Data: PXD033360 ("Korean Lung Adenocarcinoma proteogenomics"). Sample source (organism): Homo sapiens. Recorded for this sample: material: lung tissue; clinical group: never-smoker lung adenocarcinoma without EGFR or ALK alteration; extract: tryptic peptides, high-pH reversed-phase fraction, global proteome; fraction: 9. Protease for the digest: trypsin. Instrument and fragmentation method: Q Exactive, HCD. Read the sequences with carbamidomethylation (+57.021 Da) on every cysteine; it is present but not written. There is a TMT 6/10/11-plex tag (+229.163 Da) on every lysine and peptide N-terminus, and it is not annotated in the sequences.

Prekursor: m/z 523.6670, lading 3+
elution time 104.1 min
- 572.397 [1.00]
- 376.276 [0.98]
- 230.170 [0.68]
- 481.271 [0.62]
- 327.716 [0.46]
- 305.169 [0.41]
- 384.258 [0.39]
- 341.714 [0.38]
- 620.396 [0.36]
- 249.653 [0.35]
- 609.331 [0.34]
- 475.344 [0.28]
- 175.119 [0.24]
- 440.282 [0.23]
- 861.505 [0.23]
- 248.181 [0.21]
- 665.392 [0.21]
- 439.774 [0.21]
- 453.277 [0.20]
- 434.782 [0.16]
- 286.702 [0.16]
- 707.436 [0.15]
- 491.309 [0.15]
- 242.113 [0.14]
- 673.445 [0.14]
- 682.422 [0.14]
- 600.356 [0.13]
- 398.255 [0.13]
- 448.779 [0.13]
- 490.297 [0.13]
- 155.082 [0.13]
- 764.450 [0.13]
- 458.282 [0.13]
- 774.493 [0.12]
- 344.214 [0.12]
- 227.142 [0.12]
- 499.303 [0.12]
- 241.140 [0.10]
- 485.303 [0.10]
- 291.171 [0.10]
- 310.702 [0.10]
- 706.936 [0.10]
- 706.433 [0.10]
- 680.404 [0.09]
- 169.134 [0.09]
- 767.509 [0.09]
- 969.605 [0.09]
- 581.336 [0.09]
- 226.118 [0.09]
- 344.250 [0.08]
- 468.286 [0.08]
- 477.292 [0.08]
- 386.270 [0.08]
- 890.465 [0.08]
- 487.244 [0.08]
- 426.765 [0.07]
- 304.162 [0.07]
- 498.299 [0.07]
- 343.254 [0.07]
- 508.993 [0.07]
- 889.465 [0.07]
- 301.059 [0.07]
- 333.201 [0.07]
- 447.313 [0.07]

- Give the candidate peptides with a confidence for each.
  {"RAPQITTPVK": "firm, 99%"}

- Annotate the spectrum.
  230.170 [whole tag] | 286.702 [y3++] | 333.201 [b4-NH3++] | 341.714 [b4++] | 376.276 [y1] | 386.270 [b1] | 398.255 [b5++] | 439.774 [b6-H2O++] | 440.282 [b2-NH3] | 448.779 [b6++] | 475.344 [y2] | 490.297 [b7-H2O++] | 499.303 [b7++] | 572.397 [y3] | 665.392 [b4-NH3] | 673.445 [y4] | 682.422 [b4] | 774.493 [y5]

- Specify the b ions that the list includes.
  b1, b4, b5, b6 and b7.

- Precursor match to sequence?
  Calc. m/z 523.6678, error -1.5 ppm.